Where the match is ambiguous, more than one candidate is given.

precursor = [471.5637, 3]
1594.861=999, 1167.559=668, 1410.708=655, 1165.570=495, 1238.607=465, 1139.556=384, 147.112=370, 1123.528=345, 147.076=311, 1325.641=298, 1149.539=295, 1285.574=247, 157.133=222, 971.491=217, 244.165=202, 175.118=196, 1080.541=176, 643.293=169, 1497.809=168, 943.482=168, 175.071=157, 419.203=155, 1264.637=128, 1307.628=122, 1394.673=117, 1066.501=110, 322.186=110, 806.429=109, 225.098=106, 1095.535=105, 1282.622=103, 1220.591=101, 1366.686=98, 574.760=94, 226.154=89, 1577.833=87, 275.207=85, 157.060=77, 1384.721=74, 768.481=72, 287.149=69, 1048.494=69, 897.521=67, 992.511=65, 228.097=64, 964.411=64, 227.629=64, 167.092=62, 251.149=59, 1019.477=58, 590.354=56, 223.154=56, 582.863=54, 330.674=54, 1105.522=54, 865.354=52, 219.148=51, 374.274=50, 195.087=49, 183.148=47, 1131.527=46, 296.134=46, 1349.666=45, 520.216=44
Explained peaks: {"y1": 147.112, "y2": 275.207, "y3": 374.274, "y5": 590.354, "y7": 806.429, "y8": 943.482, "y9": 1080.541, "y11": 1238.607, "y12": 1325.641, "b2": 175.071, "y11-18": 1220.591, "y12-18": 1307.628, "b2-18": 157.060, "b3-18": 228.097, "a2": 147.076, "internal ASH": 296.134}
Suggested sequence: SSASHHSESEVKK
ID confidence: 99%
Modified residues: none
Chemical formula: C57H93N19O23
Error: +0.1 ppm
Intensity explained: 25%
Bonds covered: 9 of 12
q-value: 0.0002
Protein: Small ribosomal subunit protein eS6 (rps-6, Q9NEN6)
Organism: Caenorhabditis elegans
Stretches of unproven order: A3-S4, S7-E8, S9-E10

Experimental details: Material from Caenorhabditis elegans was analysed. Sample conditions: material: whole worm lysate, RNA bait pulldown; time: gravid adult; medium: NGM plates with E. coli HB101. The digest was prepared with trypsin. Instrument | Q Exactive. The peak lists were processed by MaxQuant, which moves fragments of known charge to their 1+ m/z.